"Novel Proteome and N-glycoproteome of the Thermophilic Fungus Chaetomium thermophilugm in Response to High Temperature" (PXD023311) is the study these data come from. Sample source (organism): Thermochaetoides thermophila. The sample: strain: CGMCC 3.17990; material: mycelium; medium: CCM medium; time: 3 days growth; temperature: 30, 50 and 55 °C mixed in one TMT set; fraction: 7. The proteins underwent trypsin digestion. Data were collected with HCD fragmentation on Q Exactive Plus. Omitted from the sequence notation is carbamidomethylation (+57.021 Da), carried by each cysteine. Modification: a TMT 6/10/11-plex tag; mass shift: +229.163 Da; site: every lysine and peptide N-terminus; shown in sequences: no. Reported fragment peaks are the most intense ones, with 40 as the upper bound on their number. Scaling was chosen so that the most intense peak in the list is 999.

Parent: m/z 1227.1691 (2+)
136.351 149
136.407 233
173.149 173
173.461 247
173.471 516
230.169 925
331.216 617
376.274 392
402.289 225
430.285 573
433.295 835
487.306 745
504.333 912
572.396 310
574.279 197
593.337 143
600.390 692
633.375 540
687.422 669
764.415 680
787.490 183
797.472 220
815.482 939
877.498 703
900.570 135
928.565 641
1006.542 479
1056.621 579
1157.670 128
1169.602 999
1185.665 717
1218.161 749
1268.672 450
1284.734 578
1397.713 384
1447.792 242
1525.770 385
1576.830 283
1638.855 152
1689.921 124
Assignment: TVGLSQLQEVYELMEAGK - confident, 99%
Formula: C103[13C]8H183N23[15N]2O34S | Matched intensity: 91% | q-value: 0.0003 | Species: Chaetomium thermophilum | Observed mass: 2452.324 Da | Order taken from the database: none
Ions assigned:
376.274  y1
433.295  y2
504.333  y3
633.375  y4
764.415  y5
877.498  y6
1006.542  y7
1169.602  y8
1268.672  y9
1397.713  y10
1525.770  y11
1638.855  y12
331.216  b1
430.285  b2
487.306  b3
600.390  b4
687.422  b5
815.482  b6
928.565  b7
1056.621  b8
1185.665  b9
1284.734  b10
1447.792  b11
1576.830  b12
1689.921  b13
797.472  b6-18
402.289  a2
572.396  a4
787.490  a6
900.570  a7
1157.670  a9
1218.161  precursor-18^2
230.169  intact tag